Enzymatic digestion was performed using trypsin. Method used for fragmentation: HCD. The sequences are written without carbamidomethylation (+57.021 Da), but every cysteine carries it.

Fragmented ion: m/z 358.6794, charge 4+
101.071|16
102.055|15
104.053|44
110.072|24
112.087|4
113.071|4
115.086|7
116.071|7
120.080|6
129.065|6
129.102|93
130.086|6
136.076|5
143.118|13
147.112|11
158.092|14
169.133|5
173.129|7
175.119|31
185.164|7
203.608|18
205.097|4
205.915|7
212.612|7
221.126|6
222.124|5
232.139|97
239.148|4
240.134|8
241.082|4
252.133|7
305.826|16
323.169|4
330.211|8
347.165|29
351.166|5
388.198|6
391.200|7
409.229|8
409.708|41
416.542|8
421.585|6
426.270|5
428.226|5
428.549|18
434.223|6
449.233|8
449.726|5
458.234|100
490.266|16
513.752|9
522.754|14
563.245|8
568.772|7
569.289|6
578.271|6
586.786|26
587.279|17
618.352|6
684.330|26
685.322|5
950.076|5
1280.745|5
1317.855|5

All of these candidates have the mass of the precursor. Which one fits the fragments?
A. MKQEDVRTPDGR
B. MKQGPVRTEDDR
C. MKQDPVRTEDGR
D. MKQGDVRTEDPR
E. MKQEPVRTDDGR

Option E.

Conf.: near certain, 99%
Annotation:
m/z 101.071: imm. Q
m/z 102.055: imm. E
m/z 104.053: imm. M
m/z 112.087: imm. R-NH3
m/z 158.092: y1-NH3
m/z 175.119: y1
m/z 232.139: y2
m/z 305.826: y8+++
m/z 347.165: y3
m/z 351.166: y6-H2O++
m/z 388.198: b3
m/z 409.708: y7++
m/z 434.223: y11+++
m/z 449.233: y8-H2O++
m/z 449.726: y8-NH3++
m/z 458.234: y8++
m/z 513.752: y9-H2O++
m/z 522.754: y9++
m/z 563.245: y5
m/z 578.271: y10-NH3++
m/z 586.786: y10++
m/z 684.330: int(PVRTDD)